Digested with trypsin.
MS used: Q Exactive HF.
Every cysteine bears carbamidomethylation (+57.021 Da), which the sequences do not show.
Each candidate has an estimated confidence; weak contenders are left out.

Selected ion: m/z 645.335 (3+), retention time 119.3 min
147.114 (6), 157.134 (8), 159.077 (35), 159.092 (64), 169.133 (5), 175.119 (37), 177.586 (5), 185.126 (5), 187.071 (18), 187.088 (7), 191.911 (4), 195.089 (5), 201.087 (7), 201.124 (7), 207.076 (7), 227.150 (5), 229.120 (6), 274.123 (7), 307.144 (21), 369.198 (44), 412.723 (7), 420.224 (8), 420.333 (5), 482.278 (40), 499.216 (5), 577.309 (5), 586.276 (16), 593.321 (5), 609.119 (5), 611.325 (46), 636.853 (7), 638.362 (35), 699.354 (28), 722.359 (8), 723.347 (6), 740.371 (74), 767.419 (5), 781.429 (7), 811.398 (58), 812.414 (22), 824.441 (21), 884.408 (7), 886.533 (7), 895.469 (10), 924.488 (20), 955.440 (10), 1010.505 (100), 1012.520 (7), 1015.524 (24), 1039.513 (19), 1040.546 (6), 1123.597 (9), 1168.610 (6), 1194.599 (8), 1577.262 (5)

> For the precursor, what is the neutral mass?
(m/z − 1.00728) × 3 = 1932.983 Da.

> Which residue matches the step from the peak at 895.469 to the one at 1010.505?
The interval measures 115.036 and matches aspartate (D), residue mass 115.027.

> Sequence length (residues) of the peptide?
Peptide length = 17 residues.

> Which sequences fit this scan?
DAWGRLPVDLAEELGHR (99%)

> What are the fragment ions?
- b9, 1010.505
- y6, 740.371
- immonium W, 159.092
- y7, 811.398
- y5, 611.325
- y3, 369.198
- y4, 482.278
- y1, 175.119
- a2, 159.077
- b6, 699.354
- y8, 924.488
- y9, 1039.513
- b2, 187.071
- b5, 586.276
- b8, 895.469
- b10, 1123.597
- y6-H2O, 722.359
- LA-CO internal, 157.134
- DL-CO internal, 201.124
- AE internal, 201.087
- y14++, 781.429
- DL internal, 229.120
- y6-NH3, 723.347
- LA internal, 185.126
- y5-H2O, 593.321

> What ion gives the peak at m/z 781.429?
At m/z 781.429 the ion is y14++, which denotes the last 14 residues (GRLPVDLAEELGHR), charge 2+.

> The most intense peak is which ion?
At m/z 1010.505 the ion is b9, which denotes the first 9 residues (DAWGRLPVD), charge 1+.

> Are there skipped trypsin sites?
Number missed: 1, directly after R5.